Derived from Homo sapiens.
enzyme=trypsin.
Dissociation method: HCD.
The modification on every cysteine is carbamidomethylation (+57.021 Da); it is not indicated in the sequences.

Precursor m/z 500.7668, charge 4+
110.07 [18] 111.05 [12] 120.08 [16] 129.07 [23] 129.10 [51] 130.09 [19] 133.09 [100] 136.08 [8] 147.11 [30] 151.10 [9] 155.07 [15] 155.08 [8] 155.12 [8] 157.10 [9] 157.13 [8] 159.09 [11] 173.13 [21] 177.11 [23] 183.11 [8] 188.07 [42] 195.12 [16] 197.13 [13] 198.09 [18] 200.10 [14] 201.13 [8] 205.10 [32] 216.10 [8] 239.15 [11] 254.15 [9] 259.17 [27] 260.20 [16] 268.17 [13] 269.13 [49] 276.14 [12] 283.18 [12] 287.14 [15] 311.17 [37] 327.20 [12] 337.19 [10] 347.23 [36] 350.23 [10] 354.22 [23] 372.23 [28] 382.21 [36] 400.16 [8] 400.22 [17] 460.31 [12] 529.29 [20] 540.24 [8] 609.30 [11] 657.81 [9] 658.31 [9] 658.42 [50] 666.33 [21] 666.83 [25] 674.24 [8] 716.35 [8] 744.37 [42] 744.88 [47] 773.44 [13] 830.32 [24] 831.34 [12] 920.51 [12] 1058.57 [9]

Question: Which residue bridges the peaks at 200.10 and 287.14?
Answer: The gap amounts to 87.04; the matching residue is serine (S) at residue mass 87.03.

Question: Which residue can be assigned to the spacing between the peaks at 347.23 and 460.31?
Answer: With a residue mass of 113.08, leucine or isoleucine (L/I) matches the gap of 113.08.

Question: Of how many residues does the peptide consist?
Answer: Length: 19 residues.

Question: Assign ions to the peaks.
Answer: 147.11 [y1 +K], 260.20 [y2 +L], 347.23 [y3 +S], 460.31 [y4 +I], 658.42 [y6 +PT], 773.44 [y7 +D], 920.51 [y8 +F], 529.29 [y9^2+ +H], 609.30 [y10^2+ +C], 666.33 [y11^2+ +N], 744.37 [y13^2+ +GV], 129.07 [b2 +AG], 200.10 [b3 +A], 287.14 [b4 +S], 400.22 [b5 +I], 129.10 [y1-18], 130.09 [y1-17], 657.81 [y11-17^2+], 269.13 [b4-18], 382.21 [b5-18], 372.23 [a5], 198.09 [GAS-18 internal], 216.10 [GAS internal], 110.07 [imm. H], 120.08 [imm. F], 658.31 [y11-17^2+ M+1], 666.83 [y11^2+ M+1], 744.88 [y13^2+ M+1]

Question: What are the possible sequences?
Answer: AGASIIGVNCHFDPTISLK 99%